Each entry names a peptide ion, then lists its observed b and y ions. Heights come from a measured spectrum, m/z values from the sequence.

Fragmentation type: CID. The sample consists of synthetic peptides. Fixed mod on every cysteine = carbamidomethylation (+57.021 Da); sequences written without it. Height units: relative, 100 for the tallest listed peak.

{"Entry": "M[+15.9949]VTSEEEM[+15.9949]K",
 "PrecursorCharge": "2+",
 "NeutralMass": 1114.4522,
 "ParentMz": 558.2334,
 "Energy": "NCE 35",
 "peak_mz": [247.111, 276.620, 294.148, 341.142, 348.159, 384.658, 423.191, 435.191, 484.716, 552.233, 564.233, 681.276, 693.276, 768.308, 822.319, 869.356, 968.424, 969.354],
 "abundance": [30, 2, 2, 1, 12, 6, 5, 40, 4, 44, 2, 12, 2, 33, 2, 100, 4, 8],
 "label": ["b2", "y4^2", "y2", "y5^2", "b3", "y6^2", "y3", "b4", "y8^2", "y4", "b5", "y5", "b6", "y6", "b7", "y7", "y8", "b8"]}

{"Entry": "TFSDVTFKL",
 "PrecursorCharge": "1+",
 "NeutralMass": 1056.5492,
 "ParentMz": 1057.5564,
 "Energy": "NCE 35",
 "peak_mz": [336.155, 407.265, 451.182, 508.313, 550.251, 607.381, 651.298, 722.408, 798.367, 809.440, 926.462, 956.509],
 "abundance": [1, 13, 39, 70, 30, 31, 40, 12, 84, 31, 100, 3],
 "label": ["b3", "y3", "b4", "y4", "b5", "y5", "b6", "y6", "b7", "y7", "b8", "y8"]}

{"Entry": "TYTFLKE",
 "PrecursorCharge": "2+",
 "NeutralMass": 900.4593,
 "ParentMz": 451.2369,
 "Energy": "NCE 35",
 "peak_mz": [148.060, 265.118, 276.155, 366.166, 377.710, 389.239, 513.234, 536.308, 626.318, 637.356, 754.413],
 "abundance": [7, 37, 6, 6, 6, 5, 1, 11, 8, 100, 13],
 "label": ["y1", "b2", "y2", "b3", "b6^2", "y3", "b4", "y4", "b5", "y5", "b6"]}

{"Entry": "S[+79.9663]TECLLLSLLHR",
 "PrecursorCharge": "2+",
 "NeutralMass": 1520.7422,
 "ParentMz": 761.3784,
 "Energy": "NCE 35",
 "peak_mz": [269.053, 312.178, 369.735, 398.096, 425.262, 426.277, 482.819, 538.346, 558.127, 562.834, 625.378, 627.355, 671.211, 674.323, 677.879, 738.462, 784.295, 851.546, 897.379, 964.630, 984.411, 1097.495, 1124.661, 1347.638],
 "abundance": [2, 21, 2, 3, 28, 5, 2, 25, 3, 43, 100, 20, 5, 2, 45, 62, 1, 37, 2, 14, 1, 1, 19, 10],
 "label": ["b2", "y2", "y6^2", "b3", "y3", "y7^2", "y8^2", "y4", "b4", "y9^2", "y5", "y10^2", "b5", "b11^2", "y11^2", "y6", "b6", "y7", "b7", "y8", "b8", "b9", "y9", "b11"]}

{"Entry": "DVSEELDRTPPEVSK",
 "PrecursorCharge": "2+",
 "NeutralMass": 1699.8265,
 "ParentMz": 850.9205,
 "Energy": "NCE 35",
 "peak_mz": [302.135, 333.213, 472.720, 514.772, 559.309, 560.220, 571.770, 620.296, 635.836, 656.361, 673.304, 684.818, 700.357, 734.352, 743.873, 757.409, 777.868, 788.331, 793.407, 913.510, 944.432, 1028.537, 1045.480, 1141.621, 1142.532, 1239.585, 1270.664, 1368.628, 1399.706, 1467.696, 1486.738, 1554.728],
 "abundance": [3, 27, 2, 2, 17, 19, 7, 9, 11, 99, 16, 17, 16, 9, 42, 34, 7, 18, 100, 96, 35, 28, 94, 17, 5, 2, 9, 42, 3, 63, 6, 18],
 "label": ["b3", "y3", "b8^2", "y9^2", "y5", "b5", "b10^2", "b11^2", "y11^2", "y6", "b6", "b12^2", "y12^2", "b13^2", "y13^2", "y7", "b14^2", "b7", "y14^2", "y8", "b8", "y9", "b9", "y10", "b10", "b11", "y11", "b12", "y12", "b13", "y13", "b14"]}

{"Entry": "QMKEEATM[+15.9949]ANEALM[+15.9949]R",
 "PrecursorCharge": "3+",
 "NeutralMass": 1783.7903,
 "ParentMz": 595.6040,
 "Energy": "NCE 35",
 "peak_mz": [175.119, 259.126, 260.106, 322.154, 323.647, 359.165, 375.184, 388.201, 410.703, 435.238, 483.207, 484.220, 506.276, 517.244, 518.726, 534.744, 570.263, 575.747, 634.784, 635.318, 640.268, 646.286, 675.787, 699.305, 717.324, 732.329, 749.361, 763.353, 805.847, 818.371, 820.398, 828.873, 965.407, 1036.444],
 "abundance": [8, 3, 2, 20, 7, 3, 17, 3, 15, 52, 22, 8, 85, 7, 60, 7, 3, 37, 3, 48, 53, 7, 38, 3, 5, 35, 100, 5, 22, 13, 58, 8, 13, 7],
 "label": ["y1", "b4^2", "b2", "y2", "b5^2", "b6^2", "y6^2", "b3", "y7^2", "y3", "b8^2", "y8^2", "y4", "b4", "b9^2", "y9^2", "y10^2", "b10^2", "y11^2", "y5", "b11^2", "b5", "b12^2", "y12^2", "b6", "b13^2", "y6", "y13^2", "b14^2", "b7", "y7", "y14^2", "b8", "b9"]}

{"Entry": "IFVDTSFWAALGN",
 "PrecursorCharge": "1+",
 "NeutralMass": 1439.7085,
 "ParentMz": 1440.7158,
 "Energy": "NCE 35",
 "peak_mz": [576.303, 631.320, 663.335, 778.388, 810.403, 865.420, 966.468, 996.483, 1067.520, 1081.495, 1138.557, 1180.563, 1251.641, 1308.662, 1327.632],
 "abundance": [3, 11, 2, 5, 7, 8, 9, 30, 76, 15, 7, 100, 5, 3, 2],
 "label": ["b5", "y6", "b6", "y7", "b7", "y8", "y9", "b8", "b9", "y10", "b10", "y11", "b11", "b12", "y12"]}

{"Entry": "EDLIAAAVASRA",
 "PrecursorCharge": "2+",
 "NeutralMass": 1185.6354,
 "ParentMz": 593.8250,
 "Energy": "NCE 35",
 "peak_mz": [246.156, 333.188, 503.294, 542.282, 549.301, 574.331, 613.319, 645.368, 684.356, 854.462, 941.494, 942.573],
 "abundance": [11, 22, 17, 22, 100, 17, 11, 22, 17, 39, 22, 11],
 "label": ["y2", "y3", "y5", "b5", "b11^2", "y6", "b6", "y7", "b7", "b9", "b10", "y10"]}

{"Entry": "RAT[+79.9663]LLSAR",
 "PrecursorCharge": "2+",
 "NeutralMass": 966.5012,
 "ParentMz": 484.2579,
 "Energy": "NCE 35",
 "peak_mz": [175.119, 228.146, 246.156, 333.188, 397.202, 406.207, 409.160, 446.272, 522.244, 559.356, 635.328, 722.360, 740.370, 793.397, 811.407],
 "abundance": [15, 19, 7, 25, 2, 4, 10, 22, 3, 100, 17, 2, 6, 3, 4],
 "label": ["y1", "b2", "y2", "y3", "b7^2", "y7^2", "b3", "y4", "b4", "y5", "b5", "b6", "y6", "b7", "y7"]}

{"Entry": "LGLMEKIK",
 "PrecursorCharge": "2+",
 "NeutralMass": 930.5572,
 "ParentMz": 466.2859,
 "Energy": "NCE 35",
 "peak_mz": [147.113, 171.113, 260.197, 284.197, 324.691, 381.233, 388.292, 393.233, 409.744, 415.237, 517.334, 544.280, 648.375, 672.375, 761.459, 785.459, 818.480],
 "abundance": [11, 11, 9, 19, 6, 72, 39, 7, 89, 7, 48, 11, 100, 22, 28, 39, 52],
 "label": ["y1", "b2", "y2", "b3", "y5^2", "y6^2", "y3", "b7^2", "y7^2", "b4", "y4", "b5", "y5", "b6", "y6", "b7", "y7"]}

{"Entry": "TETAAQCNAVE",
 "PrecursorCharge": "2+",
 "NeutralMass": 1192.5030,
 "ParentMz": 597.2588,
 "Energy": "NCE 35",
 "peak_mz": [231.098, 247.129, 318.166, 332.145, 403.182, 432.209, 474.219, 602.278, 720.298, 762.309, 791.335, 862.372, 876.352, 947.389, 1046.457],
 "abundance": [2, 11, 2, 3, 7, 8, 40, 2, 33, 9, 16, 6, 4, 47, 100],
 "label": ["b2", "y2", "y3", "b3", "b4", "y4", "b5", "b6", "y6", "b7", "y7", "y8", "b8", "b9", "b10"]}